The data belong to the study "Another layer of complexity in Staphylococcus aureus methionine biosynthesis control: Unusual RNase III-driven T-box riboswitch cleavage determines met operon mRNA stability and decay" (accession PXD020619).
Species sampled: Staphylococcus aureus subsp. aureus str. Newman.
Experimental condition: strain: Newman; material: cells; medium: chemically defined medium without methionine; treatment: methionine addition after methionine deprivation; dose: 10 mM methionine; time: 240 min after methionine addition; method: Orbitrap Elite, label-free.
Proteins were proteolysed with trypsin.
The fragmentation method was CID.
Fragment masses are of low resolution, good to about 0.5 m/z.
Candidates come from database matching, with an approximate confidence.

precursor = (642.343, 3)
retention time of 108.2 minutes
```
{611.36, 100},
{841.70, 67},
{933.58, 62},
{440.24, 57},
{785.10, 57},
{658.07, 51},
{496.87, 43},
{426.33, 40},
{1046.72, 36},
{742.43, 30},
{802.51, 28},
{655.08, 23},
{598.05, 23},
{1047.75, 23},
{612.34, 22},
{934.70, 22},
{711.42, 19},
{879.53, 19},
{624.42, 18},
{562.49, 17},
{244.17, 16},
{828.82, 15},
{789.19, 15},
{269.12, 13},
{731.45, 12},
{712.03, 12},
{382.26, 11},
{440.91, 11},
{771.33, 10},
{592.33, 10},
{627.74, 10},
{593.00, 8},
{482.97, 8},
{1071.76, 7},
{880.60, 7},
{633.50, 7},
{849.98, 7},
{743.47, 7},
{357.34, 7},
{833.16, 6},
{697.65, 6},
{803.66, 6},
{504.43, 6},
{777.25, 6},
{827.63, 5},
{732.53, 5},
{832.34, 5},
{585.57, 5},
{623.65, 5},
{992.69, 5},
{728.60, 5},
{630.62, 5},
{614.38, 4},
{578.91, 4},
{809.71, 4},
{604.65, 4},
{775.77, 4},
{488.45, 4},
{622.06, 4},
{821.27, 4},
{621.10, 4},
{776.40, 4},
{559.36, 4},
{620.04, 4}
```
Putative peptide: IRPEDMHIMANIFLPK
Estimated probability: 99%
Intensity explained: 74%; Bond coverage: 11 of 15; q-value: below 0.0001; From protein: NERD domain-containing protein (NWMN_1679, A0A0H3K8W5); Location: 119-134; Species: Staphylococcus aureus; Measured neutral mass: 1924.007 Da; Residues the ladder does not order: I1-R2, P3-D5, P15-K16
Marked peaks: 244.17 [y2]; 357.34 [y3]; 440.24 [b7^2+]; 496.87 [b8^2+]; 504.43 [y4]; 562.49 [b9^2+]; 592.33 [y10^2+]; 598.05 [b10^2+]; 611.36 [b5]; 612.34 [b5 13C]; 655.08 [b11^2+]; 658.07 [y11^2+]; 711.42 [b12^2+]; 731.45 [y6]; 732.53 [y6 13C]; 742.43 [b6]; 743.47 [b6 13C]; 785.10 [b13^2+]; 802.51 [y7]; 803.66 [y7 13C]; 828.82 [y14^2+]; 841.70 [b14^2+]; 879.53 [b7]; 880.60 [b7 13C]; 933.58 [y8]; 934.70 [y8 13C]; 992.69 [b8]; 1046.72 [y9]; 1047.75 [y9 13C]